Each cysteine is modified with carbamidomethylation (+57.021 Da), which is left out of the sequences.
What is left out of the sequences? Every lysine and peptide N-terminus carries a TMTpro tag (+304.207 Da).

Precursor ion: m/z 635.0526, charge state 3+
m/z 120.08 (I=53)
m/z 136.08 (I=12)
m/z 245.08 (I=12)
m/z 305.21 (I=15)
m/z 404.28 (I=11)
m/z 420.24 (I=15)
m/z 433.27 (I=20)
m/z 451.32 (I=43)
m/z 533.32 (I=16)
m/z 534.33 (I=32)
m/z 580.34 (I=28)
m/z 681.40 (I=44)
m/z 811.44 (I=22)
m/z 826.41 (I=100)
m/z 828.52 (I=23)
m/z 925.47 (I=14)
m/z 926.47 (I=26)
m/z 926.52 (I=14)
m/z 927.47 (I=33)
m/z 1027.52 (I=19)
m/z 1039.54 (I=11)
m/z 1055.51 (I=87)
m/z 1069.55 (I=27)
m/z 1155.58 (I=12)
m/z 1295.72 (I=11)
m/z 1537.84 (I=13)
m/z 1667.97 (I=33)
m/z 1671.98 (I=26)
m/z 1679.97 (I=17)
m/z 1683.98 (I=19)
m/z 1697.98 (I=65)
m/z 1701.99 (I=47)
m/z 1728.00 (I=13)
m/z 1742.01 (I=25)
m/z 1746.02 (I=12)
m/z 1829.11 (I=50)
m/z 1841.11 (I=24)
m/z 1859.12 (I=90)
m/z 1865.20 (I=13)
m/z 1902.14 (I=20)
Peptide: LGTLSALDILIK, carrying a calcium ion in place of two protons (+37.947 Da) at an undetermined site
Certainty: very weak
Observed mass: 1902.136 Da
What each peak is: 451.32 is y1, 926.52 is y5-NH3, 305.21 is tag ion

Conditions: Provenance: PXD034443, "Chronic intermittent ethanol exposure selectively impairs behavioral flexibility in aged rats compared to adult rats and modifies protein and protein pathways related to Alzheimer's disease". This sample is of Rattus norvegicus origin. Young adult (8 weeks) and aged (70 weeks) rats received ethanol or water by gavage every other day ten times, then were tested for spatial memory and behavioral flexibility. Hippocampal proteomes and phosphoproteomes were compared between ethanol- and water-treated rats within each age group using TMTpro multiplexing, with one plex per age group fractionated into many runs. Sample details: material: hippocampus; time: aged (70 weeks old at start); tmt mix: ethanol gavage and water gavage rats; fraction: 22. Proteolysis: trypsin. Instrument of acquisition: Q Exactive HF.